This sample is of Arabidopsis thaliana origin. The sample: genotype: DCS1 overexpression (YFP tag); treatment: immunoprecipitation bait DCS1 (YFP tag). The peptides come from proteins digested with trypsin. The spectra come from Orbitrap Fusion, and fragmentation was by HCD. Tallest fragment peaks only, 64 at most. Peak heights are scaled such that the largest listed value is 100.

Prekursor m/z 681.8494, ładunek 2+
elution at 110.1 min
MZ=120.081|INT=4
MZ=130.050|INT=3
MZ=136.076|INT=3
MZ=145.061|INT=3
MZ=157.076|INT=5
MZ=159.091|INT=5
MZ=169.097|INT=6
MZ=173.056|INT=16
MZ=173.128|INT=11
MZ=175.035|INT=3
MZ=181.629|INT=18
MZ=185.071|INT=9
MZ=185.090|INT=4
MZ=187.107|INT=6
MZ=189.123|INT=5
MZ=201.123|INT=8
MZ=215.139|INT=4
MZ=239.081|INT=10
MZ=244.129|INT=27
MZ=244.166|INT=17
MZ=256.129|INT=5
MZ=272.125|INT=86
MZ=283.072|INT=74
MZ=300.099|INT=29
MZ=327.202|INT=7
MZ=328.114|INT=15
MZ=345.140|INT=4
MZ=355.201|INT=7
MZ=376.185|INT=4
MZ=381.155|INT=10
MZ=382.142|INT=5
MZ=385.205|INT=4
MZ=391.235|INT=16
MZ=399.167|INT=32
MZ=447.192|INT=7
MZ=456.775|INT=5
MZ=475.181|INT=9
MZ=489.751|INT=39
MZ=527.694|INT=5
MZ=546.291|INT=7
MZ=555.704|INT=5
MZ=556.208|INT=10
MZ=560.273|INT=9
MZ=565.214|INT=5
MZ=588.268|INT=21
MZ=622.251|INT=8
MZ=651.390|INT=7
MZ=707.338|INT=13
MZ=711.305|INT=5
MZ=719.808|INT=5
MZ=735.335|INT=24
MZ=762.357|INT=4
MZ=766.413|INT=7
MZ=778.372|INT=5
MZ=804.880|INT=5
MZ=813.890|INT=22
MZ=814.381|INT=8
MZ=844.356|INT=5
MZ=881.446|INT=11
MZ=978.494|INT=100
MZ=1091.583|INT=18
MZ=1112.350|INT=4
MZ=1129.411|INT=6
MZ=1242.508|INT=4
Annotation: Imm-F at 120.081; a(2) at 145.061; b(2) at 173.056; a(3) at 244.129; y(2) at 244.166; b(3) at 272.125; internal PDD at 328.114; internal DFL at 376.185; b(4) at 385.205; y(3) at 391.235; internal PDDF at 475.181; y(8) 2+ at 489.751; y(9) 2+ at 546.291; internal PDDFL at 588.268; y(5) at 651.390; internal PDDFLF at 735.335; y(6) at 766.413; y(7) at 881.446; y(8) at 978.494; y(9) at 1091.583
Suggested sequence: DGVLPDDFLFPK - 0.99
PTMs: none; Elemental formula: C65H95N13O19; Calculated mass: 1361.6867 Da; Precursor error: -1.8 ppm; Bonds covered: 8 of 11; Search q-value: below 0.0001; Precursor neutral mass: 1361.684 Da; Residues whose order the peaks leave open: D1-G2, F8-L9, P11-K12